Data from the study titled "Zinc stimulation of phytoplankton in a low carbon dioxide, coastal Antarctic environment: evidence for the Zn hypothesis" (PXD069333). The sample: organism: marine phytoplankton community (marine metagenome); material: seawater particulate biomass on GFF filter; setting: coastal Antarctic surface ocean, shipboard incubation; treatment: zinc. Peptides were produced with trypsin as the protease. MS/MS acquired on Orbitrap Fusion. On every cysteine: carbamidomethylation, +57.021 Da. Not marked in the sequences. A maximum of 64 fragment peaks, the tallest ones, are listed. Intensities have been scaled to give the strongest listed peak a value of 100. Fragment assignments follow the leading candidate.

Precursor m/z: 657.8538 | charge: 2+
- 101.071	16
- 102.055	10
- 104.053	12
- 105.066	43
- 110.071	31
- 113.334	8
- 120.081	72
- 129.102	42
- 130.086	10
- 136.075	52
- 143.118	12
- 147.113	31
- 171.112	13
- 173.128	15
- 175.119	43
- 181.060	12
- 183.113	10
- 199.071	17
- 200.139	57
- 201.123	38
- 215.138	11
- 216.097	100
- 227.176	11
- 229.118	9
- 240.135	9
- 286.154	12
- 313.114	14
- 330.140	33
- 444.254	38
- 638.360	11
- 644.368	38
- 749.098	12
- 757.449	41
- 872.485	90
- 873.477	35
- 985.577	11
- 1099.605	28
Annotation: 175.12 = y1+, 444.25 = y4+, 644.37 = y6+, 757.45 = y7+, 872.49 = y8+, 985.58 = y9+, 1099.61 = y10+, 216.10 = b2+, 330.14 = b3+, 199.07 = b2-NH3+, 313.11 = b3-NH3+, 173.13 = LS-CO internal, 183.11 = LS-H2O internal, 201.12 = LS internal, 229.12 = ID internal, 101.07 = imm(Q)
Leading candidate: SQNIDLSLPTAR
Match probability: 0.99
Also possible: none found
Formula: C55H95N17O20 | Monoisotopic mass: 1313.6939 Da | Error: -0.7 ppm | Intensity explained: 51%